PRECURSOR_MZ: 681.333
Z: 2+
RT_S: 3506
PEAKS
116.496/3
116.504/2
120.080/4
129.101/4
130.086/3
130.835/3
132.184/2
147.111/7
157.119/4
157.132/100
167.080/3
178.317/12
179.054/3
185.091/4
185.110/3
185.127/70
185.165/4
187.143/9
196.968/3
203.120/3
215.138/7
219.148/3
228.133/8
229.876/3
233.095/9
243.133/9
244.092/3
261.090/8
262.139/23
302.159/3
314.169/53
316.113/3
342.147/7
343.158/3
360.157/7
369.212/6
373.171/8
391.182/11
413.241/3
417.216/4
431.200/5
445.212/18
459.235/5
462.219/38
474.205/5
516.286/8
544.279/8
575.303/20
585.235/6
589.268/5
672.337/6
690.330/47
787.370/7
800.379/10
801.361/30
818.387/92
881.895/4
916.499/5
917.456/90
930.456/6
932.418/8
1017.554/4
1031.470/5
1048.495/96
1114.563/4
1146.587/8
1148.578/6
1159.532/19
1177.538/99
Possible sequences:
* ALEMVQDIAEDK (prob. 99%)
PTMs: none | Chemical formula: C57H96N14O22S | Calculated mass: 1360.6544 Da | Cleavages seen: 10 of 11 | Residues whose order the peaks leave open: A1-L2
Explained peaks: 157.132 a2 | 1177.538 y10 | 1048.495 y9 | 818.387 y7 | 917.456 y8 | 185.127 b2 | 314.169 b3 | 690.330 y6 | 462.219 y4 | 801.361 y7-NH3 | 262.139 y2 | 575.303 y5 | 1159.532 y10-H2O | 445.212 b4 | 391.182 y3 | 800.379 y7-H2O | 243.133 internal LE | 233.095 internal EM-CO | 373.171 y3-H2O | 544.279 b5 | 516.286 a5 | 261.090 internal EM | 228.133 internal VQ | 215.138 internal LE-CO | 147.111 y1 | 360.157 internal EMV | 342.147 internal EMV-H2O | 787.370 b7 | 672.337 b6 | 459.235 y8++ | 1031.470 y9-NH3 | 589.268 y10++ | 129.101 y1-H2O | 417.216 a4 | 343.158 internal VQD | 130.086 y1-NH3 | 244.092 internal QD | 316.113 internal AED

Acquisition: The study covers Yarrowia lipolytica and Rhodotorula toruloides. Sample details: strain: IFO0880; material: cells; method: label-free data-dependent acquisition, Orbitrap Fusion Lumos. Proteins were proteolysed with trypsin. MS/MS fragmentation: HCD.